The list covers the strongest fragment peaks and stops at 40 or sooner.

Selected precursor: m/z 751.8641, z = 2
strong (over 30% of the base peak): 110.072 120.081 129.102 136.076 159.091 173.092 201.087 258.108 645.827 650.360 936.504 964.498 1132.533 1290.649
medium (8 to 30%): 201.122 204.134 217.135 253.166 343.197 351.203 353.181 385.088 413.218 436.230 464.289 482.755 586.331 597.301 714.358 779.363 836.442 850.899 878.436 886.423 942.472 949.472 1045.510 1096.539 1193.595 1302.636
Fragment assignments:
204.13	y2 +GK
351.20	y3 +F
464.29	y4 +L
1045.51	y9
1132.53	y10 +S
1302.64	y12 +GL
201.09	b2 +AE
258.11	b3 +G
129.10	y1-H2O
353.18	b4-H2O
173.09	a2
120.08	imm(F)
136.08	imm(Y)
Matches:
- AEGLSCDYTVLFGK (very strong)
Mods: none
Chemical formula: C67H103N15O22S
Calculated mass: 1501.7123 Da
Precursor mass error: +0.9 ppm
Intensity explained: 44%
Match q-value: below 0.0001
Residues the ladder does not order: A1-E2, C6-V10, G13-K14
Another precursor seems to contribute: IRPPADWQPPFAVEVDNFR, charge 3, m/z 752.05; its peaks: y3 436.23, b6 650.36, y6 779.36, b7 836.44, y7 878.44, y8 949.47, b8 964.50, y9 1096.54, y10 1193.60, y11 1290.65

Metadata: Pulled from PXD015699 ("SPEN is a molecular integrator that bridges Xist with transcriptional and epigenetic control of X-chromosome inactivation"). Organism of origin: Mus musculus. Recorded for this sample: material: nuclear extract; extract: GFP-trap immunoprecipitate. The proteins had been digested by trypsin. Data were collected with HCD fragmentation on Q Exactive HF-X.